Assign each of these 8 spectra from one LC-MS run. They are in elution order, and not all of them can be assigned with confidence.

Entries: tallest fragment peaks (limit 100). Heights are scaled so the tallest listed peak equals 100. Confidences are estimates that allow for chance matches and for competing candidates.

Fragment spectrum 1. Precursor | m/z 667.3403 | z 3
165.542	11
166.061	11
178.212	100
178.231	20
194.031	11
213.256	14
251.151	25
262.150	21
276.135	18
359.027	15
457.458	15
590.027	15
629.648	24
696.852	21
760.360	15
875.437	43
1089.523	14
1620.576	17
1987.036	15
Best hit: IHNVGSPLK[GG]SQNHPDSR
Probability correct: 60%
Lower-ranked matches: none found
Assignments:
251.15: b2
262.15: y2
629.65: y16(3+)
696.85: y11(2+)
760.36: y13-NH3(2+)
875.44: y15(2+)

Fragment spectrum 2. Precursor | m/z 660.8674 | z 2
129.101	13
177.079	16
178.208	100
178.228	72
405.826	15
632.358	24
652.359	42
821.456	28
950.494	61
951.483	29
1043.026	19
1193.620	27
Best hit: KK[GG]EELYLQR
Probability correct: 60%
Lower-ranked matches: K[GG]KEELYLQR - 30%
The fragments leave the site open.
Assignments, taking the likeliest candidate:
652.36: precursor-NH3(2+)
821.46: y6
950.49: y7

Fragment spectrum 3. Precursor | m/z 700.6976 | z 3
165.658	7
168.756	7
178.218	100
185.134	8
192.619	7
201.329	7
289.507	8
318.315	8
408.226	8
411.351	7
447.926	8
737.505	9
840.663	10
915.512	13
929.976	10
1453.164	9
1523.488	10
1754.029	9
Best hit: LQASNVTNKNDPK[GG]SINSR
Probability correct: 60%
Lower-ranked matches: none found
Assignments:
915.51: y7
929.98: y16(2+)

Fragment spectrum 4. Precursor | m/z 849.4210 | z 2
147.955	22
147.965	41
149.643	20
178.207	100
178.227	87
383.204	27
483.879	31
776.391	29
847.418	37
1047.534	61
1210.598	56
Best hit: STGK[GG]YSLATEEIER
Probability correct: 90%
Lower-ranked matches: none found
Assignments:
776.39: y6
847.42: y7
1047.53: y9
1210.60: y10

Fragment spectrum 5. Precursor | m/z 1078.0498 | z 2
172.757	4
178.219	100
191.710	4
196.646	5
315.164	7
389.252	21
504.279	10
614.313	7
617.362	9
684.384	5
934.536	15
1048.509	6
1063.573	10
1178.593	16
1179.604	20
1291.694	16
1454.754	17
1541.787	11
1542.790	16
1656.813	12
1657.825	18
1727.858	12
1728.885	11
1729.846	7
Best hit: LGGSLADSYLDEGFLLDK[GG]K
Probability correct: 99%
Lower-ranked matches: none found
Assignments:
315.16: b4
389.25: y2
504.28: y3
614.31: b7
617.36: y4
934.54: y7
1063.57: y8
1178.59: y9
1179.60: y9 isotope
1291.69: y10
1454.75: y11
1541.79: y12
1542.79: y12 isotope
1656.81: y13
1657.83: y13 isotope
1727.86: y14

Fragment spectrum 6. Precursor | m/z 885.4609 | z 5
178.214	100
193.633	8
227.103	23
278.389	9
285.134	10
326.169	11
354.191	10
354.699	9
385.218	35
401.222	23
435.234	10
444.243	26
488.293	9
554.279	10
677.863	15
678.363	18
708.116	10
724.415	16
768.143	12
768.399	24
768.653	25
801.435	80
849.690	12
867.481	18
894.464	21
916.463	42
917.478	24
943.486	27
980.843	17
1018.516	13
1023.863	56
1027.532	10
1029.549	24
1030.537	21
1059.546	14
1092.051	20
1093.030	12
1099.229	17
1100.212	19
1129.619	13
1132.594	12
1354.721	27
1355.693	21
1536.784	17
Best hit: RLDPNKYPVPENWLHK[GG]EAHQLFLEPEVLDPESVELK
Probability correct: 90%
Lower-ranked matches: none found
Assignments:
227.10: internal PE
354.19: b6-NH3(2+)
385.22: b3
401.22: y7(2+)
435.23: b7-H2O(2+)
444.24: b7(2+)
677.86: y12(2+)
678.36: y12(2+) isotope
724.42: b6
801.44: y7
916.46: y8
980.84: b23(3+)
1023.86: b24(3+)
1029.55: y9
1099.23: b26(3+)
1354.72: y12

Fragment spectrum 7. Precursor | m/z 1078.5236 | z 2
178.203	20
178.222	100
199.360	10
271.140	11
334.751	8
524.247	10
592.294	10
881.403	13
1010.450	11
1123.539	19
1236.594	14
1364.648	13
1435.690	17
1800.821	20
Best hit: IK[GG]SDYAQLLEDMQNAFR
Probability correct: 90%
Lower-ranked matches: none found
Assignments:
881.40: y7
1010.45: y8
1123.54: y9
1236.59: y10
1364.65: y11
1435.69: y12
1800.82: y15

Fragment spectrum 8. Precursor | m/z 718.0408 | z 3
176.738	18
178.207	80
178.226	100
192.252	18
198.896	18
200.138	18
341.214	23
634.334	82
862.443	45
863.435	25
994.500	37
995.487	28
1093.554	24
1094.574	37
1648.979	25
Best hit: K[GG]FDPFLDLSLDIPSQFR
Probability correct: 60%
Lower-ranked matches: none found
Assignments:
634.33: y5
862.44: b6

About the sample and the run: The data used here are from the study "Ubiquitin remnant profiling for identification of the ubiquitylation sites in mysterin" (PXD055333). Organism of origin: Homo sapiens. Sample conditions: strain: HEK293T; material: cells; genotype: mysterin RING finger mutant (H4014N) overexpression; extract: K-ε-GG ubiquitin remnant peptide enrichment. Peptides were generated by digestion with trypsin. The peptide ions were fragmented by HCD; the mass spectrometer was Orbitrap Fusion Lumos.